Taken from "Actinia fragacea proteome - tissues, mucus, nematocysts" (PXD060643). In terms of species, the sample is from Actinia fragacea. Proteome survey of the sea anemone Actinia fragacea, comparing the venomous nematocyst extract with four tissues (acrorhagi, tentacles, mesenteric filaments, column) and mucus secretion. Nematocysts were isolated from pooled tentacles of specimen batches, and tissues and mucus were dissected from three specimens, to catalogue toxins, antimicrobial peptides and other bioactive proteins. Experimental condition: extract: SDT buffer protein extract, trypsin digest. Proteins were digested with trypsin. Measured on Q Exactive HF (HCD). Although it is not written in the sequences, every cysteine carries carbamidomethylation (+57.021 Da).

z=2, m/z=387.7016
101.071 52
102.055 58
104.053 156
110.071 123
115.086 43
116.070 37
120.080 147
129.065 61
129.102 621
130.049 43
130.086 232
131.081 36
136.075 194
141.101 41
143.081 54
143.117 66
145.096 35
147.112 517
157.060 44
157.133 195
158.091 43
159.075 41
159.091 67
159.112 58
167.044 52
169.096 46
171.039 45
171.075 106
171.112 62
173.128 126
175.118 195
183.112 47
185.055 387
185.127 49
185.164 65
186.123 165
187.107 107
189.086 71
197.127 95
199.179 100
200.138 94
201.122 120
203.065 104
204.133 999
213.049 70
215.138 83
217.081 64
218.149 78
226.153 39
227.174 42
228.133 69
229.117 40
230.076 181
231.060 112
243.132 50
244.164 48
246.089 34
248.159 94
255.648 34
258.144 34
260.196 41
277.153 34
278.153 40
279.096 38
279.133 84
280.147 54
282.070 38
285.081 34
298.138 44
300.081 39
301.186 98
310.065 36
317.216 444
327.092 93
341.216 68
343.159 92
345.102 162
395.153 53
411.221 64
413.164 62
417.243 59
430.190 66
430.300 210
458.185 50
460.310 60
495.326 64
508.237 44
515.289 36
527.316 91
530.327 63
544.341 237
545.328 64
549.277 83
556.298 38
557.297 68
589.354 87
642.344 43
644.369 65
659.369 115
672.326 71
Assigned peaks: [(129.102, "y1-18"), (147.112, "y1"), (317.216, "y3"), (130.086, "y1-17"), (430.300, "y4"), (230.076, "b2"), (345.102, "b3"), (201.122, "y2-17"), (659.369, "y6"), (200.138, "y2-18"), (327.092, "b3-18"), (343.159, "int. NDI"), (527.316, "y5-18"), (218.149, "y2"), (213.049, "b2-17"), (430.190, "a4"), (545.328, "y5"), (458.185, "b4"), (642.344, "y6-17")]
Putative peptide: DNDIVAK
Certainty: 99%
Also possible: none found
Mods: none | Formula: C32H55N9O13 | Matched intensity: 32% | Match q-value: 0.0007 | Observed mass: 773.389 Da | Residues whose order the peaks leave open: none